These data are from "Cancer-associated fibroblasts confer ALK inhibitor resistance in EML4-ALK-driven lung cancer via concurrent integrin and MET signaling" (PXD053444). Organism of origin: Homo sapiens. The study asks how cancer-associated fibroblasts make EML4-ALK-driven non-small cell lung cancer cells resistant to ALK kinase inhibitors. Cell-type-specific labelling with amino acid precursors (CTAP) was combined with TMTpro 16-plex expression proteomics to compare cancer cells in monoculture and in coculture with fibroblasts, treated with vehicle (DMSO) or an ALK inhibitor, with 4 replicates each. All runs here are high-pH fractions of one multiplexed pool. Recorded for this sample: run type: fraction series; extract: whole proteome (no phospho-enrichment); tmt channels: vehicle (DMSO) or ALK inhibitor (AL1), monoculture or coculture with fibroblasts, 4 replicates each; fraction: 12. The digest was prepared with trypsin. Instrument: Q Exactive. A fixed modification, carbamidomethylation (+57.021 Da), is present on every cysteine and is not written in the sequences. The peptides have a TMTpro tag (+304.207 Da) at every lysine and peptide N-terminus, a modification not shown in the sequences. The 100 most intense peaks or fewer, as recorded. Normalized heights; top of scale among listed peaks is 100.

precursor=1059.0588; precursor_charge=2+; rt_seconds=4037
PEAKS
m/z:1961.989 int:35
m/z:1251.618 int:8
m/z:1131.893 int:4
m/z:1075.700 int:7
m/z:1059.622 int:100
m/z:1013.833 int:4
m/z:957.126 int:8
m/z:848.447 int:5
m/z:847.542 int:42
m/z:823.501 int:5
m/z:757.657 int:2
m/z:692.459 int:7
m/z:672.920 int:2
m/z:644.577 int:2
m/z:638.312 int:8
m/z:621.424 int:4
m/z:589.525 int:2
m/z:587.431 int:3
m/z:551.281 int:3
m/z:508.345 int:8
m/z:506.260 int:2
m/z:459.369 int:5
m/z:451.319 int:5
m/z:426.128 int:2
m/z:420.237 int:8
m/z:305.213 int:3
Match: DMSPLSETEMALGK, probability 99%
Calculated mass: 2116.1041 Da
Matched intensity: 20%
Taxon: Homo sapiens
Ions assigned: 451.319 y1, 508.345 y2, 621.424 y3, 692.459 y4, 823.501 y5, 420.237 b1, 551.281 b2, 638.312 b3, 848.447 b5, 305.213 whole tag